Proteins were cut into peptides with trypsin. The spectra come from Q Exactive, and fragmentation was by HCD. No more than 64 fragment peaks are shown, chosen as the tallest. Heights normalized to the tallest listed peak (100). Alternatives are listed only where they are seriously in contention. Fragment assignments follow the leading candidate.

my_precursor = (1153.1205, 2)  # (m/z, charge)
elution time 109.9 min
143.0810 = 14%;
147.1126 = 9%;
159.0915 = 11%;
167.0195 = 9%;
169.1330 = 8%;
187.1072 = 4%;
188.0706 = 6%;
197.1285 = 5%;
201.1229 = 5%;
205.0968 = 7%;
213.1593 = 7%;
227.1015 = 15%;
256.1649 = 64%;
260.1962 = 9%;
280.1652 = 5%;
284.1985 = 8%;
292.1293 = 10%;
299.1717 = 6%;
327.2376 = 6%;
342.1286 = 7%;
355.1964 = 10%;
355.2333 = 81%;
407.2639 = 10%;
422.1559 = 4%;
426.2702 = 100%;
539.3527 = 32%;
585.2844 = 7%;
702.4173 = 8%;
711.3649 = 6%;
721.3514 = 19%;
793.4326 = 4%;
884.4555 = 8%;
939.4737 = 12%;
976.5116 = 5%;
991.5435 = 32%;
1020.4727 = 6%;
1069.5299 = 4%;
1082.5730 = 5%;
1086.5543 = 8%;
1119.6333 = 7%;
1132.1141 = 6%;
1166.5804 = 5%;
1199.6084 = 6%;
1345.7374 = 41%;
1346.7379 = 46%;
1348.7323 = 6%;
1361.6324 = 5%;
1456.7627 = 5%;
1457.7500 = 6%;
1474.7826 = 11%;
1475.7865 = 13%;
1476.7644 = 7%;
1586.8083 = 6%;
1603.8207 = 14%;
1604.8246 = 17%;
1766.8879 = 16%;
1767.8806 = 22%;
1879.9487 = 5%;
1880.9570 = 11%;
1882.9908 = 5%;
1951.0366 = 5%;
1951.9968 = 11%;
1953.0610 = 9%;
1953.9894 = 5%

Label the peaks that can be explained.
mz,ion
147.1126,y1 +K
260.1962,y2 +L
407.2639,y3 +F
991.5435,y9
1119.6333,y10 +K
1345.7374,y12 +PE
1474.7826,y13 +E
1603.8207,y14 +E
1766.8879,y15 +Y
1879.9487,y16 +L
143.0810,b1 +[+43.0058]-V
256.1649,b2 +L
355.2333,b3 +V
426.2702,b4 +A
539.3527,b5 +L
702.4173,b6 +Y
1456.7627,y13-H2O
1457.7500,y13-NH3
1880.9570,b17-H2O
327.2376,a3
213.1593,internal-LV
227.1015,internal-EP
284.1985,internal-LVA
355.1964,internal-PEK
422.1559,internal-YEE
585.2844,internal-PTSALD
1346.7379,y12 iso1
1475.7865,y13 iso1
1604.8246,y14 iso1
1767.8806,y15 iso1

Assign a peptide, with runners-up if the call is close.
[+43.0058]-VLVALYEEPEKPTSALDFLK, probability 90%

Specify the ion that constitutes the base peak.
The peak at m/z 426.2702 comes from b4, that is, the first 4 residues (VLVA), charge 1+.

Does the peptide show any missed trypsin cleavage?
No missed cleavages.